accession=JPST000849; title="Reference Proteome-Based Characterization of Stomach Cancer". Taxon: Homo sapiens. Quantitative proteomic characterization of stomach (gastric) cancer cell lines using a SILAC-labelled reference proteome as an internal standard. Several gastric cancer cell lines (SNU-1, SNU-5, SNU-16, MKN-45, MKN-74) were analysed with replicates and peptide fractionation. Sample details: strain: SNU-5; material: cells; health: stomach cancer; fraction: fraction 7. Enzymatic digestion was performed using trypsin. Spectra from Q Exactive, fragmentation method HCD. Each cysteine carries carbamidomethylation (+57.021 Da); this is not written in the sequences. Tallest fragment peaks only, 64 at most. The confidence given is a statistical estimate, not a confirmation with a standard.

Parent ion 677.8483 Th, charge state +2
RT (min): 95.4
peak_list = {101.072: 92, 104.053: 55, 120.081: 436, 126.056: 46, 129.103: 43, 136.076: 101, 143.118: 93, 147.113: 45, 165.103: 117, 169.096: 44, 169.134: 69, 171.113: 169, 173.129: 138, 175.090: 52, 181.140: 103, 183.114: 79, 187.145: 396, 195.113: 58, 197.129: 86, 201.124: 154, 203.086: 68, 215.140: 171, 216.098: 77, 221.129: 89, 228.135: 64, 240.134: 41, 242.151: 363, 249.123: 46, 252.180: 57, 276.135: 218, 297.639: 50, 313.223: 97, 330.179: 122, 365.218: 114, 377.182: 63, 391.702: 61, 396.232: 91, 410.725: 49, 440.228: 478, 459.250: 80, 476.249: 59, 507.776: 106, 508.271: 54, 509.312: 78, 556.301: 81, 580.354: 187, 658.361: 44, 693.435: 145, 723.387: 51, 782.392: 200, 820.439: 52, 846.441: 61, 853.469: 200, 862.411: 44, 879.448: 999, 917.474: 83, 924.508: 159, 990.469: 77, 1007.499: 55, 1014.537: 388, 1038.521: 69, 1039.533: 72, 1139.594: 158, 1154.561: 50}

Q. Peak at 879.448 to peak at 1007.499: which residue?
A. With a residue mass of 128.059, glutamine (Q) matches the gap of 128.051.

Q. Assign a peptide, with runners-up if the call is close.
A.
- VTFQPPSSIGCR(+6.02), probability 99%

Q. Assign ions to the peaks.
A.
y8: 879.448
y8 2+: 440.228
immonium F: 120.081
b10: 1014.537
int(FQ): 276.135
y7: 782.392
int(IG): 171.113
b2: 201.124
a2: 173.129
b3-H2O: 330.179
y1: 181.140
int(IG-CO): 143.118
immonium Q: 101.072
int(TF-CO): 221.129
b2-H2O: 183.114
y9-NH3: 990.469
int(TFQ): 377.182
y7 2+: 391.702
b4: 476.249
int(PP): 195.113
y9: 1007.499
y10: 1154.561
int(TF): 249.123
y8-NH3: 862.411